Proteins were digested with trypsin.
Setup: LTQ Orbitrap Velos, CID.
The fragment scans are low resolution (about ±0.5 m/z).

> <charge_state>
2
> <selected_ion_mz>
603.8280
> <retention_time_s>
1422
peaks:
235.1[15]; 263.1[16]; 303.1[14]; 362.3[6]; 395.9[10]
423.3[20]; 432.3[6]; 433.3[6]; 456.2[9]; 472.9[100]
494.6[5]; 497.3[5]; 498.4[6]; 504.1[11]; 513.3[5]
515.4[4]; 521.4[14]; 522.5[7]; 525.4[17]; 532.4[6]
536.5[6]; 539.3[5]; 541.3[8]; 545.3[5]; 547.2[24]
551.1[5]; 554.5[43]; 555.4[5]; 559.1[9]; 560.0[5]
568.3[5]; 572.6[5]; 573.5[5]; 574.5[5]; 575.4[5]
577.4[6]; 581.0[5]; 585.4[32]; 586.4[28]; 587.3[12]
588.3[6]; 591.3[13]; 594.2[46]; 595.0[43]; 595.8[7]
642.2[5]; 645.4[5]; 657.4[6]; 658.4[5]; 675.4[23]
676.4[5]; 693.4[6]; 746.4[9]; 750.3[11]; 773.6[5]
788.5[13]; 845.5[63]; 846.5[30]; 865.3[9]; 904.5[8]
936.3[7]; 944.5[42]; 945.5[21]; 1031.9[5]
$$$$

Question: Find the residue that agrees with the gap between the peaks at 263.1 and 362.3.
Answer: That is a gap of 99.2, so it matches valine (V) (residue mass 99.1).

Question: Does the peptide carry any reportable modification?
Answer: No, there is none to report.

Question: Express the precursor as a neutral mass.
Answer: Using (m/z − 1.00728) × 2, the mass is 1205.641 Da.

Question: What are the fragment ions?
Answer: {"y2 +KR": 303.1, "y3 +E": 432.3, "y4 +D": 547.2, "y5 +Q": 675.4, "y6 +L": 788.5, "y7 +G": 845.5, "y7^2": 423.3, "y8 +V": 944.5, "y8^2": 472.9, "y9^2 +Y": 554.5, "b2 +VY": 263.1, "b3 +V": 362.3, "b5 +GL": 532.4, "b8 +QDE": 904.5, "y5-H2O": 657.4, "a2": 235.1, "y5+i": 676.4, "y7+i": 846.5, "y8+i": 945.5}

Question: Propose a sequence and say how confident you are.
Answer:
#1 VYVGLQDEKR: 0.99

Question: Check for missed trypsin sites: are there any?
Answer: The peptide has 1, after K9.